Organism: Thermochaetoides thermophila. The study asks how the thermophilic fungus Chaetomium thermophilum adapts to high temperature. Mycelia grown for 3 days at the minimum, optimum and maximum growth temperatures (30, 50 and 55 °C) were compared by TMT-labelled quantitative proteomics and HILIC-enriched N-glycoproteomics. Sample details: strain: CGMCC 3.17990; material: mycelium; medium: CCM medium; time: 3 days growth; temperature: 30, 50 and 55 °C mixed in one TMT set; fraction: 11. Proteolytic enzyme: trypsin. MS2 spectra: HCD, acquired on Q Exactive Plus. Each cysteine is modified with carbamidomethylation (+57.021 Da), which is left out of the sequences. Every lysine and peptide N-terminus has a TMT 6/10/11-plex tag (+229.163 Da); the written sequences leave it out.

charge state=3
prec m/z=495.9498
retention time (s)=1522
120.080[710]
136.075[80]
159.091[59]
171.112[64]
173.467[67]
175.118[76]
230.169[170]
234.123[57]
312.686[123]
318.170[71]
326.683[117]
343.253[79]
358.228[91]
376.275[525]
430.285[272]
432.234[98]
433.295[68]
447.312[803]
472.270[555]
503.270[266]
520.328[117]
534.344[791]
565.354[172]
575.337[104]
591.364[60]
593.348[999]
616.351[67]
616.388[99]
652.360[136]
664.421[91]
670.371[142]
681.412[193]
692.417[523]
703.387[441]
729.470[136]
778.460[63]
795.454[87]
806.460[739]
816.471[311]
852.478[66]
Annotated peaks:
* 159.091 = imm W
* 175.118 = y1
* 230.169 = cleaved tag
* 358.228 = b1
* 432.234 = y3
* 472.270 = b2
* 503.270 = y4
* 616.351 = y5
* 652.360 = b4-H2O
* 670.371 = b4
* 703.387 = y6
* 816.471 = y7
* 852.478 = b6-H2O
Best match: QNPTLSLAWAR
Confidence: 99%
Elemental formula: C64[13C]4H109N18[15N]O18; Matched intensity: 26%; Source protein: Thymidylate kinase (CTHT_0050470, G0SD19); Position in protein: 147-157; Measured neutral mass: 1484.828 Da; Stretches of unproven order: P3-T4, W9-A10
Likely co-fragmented peptide: LSYVNFSAK [z=3] - y1 376.275, b2 430.285, y2 447.312, y3 534.344, b3 593.348, y4 681.412, b4 692.417, y5 795.454, b5 806.460